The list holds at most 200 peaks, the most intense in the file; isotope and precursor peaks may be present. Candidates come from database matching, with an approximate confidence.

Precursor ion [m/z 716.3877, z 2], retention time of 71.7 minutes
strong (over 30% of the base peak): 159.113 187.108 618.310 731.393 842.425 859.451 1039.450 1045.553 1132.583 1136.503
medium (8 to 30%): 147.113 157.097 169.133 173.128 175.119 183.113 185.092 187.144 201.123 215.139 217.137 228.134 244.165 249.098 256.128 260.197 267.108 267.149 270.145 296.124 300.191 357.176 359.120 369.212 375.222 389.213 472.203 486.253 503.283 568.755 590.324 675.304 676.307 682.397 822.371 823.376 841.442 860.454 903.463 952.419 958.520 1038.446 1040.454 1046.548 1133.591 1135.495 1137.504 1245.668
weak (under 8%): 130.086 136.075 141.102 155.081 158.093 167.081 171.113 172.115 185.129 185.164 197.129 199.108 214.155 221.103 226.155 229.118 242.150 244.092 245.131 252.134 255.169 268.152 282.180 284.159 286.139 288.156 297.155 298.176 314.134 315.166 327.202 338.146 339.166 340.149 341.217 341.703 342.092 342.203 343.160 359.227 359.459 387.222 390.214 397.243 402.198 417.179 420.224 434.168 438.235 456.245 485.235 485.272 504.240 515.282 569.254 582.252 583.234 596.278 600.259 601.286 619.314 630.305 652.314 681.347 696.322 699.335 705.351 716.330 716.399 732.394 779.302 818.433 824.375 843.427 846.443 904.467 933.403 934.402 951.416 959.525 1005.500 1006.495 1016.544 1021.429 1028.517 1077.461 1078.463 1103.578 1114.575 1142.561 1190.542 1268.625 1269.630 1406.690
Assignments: y1 +K (147.113) | y2 +L (260.197) | y3 +D (375.222) | y4 +Q (503.283) | y5 +D (618.310) | y6 +I (731.393) | y7 +Q (859.451) | y8 +V (958.520) | y9 +S (1045.553) | y10 +S (1132.583) | y11 +L (1245.668) | b2 +SV (187.108) | b3 +L (300.191) | b4 +S (387.222) | y1-NH3 (130.086) | y4-H2O (485.272) | y4-NH3 (486.253) | y5-NH3 (601.286) | y7-H2O (841.442) | y7-NH3 (842.425) | y9-NH3 (1028.517) | y10-H2O (1114.575) | b3-H2O (282.180) | b4-H2O (369.212) | b5-H2O (456.245) | b12-NH3 (1268.625) | a2 (159.113) | a4 (359.227) | internal LS-CO (173.128) | internal LS-H2O (183.113) | internal LS (201.123) | internal QI-CO (214.155) | internal VQ (228.134) | internal ID (229.118) | internal QI (242.150) | internal DQ (244.092) | internal LSS-H2O (270.145) | internal LSS (288.156) | internal SVQ-H2O (297.155) | internal SVQ (315.166) | internal VQI (341.217) | internal QID (357.176) | internal DQD (359.120) | internal SSVQ (402.198) | internal IDQD (472.203) | internal QIDQ (485.235) | y5 isotope (619.314) | y6 isotope (732.394) | y7-NH3 isotope (843.427) | y7 isotope (860.454) | y8 isotope (959.525) | y9 isotope (1046.548) | y10 isotope (1133.591) | b12-NH3 isotope (1269.630)
Shortlist:
1. SVLSSVQIDQDLK (prob. 99%)
PTMs: none; Molecular formula: C61H106N16O23; Protein: magnesium chelatase (KK1_041727, A0A151R3L3); Location: 248-260; Observed mass: 1430.761 Da; Stretches of unproven order: S1-V2
Probably mixed in: FFPSEFGNDVDR/2 at m/z 715.32, with y1 (175.119) | y3 (389.213) | y4 (504.240) | y6 (675.304) | y7 (822.371) | y8 (951.416) | y9 (1038.446) | y10 (1135.495)

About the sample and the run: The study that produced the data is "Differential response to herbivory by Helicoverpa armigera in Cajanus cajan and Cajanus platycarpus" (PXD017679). The sample derives from Cajanus cajan. The protease here was trypsin. MS instrument: Q Exactive HF.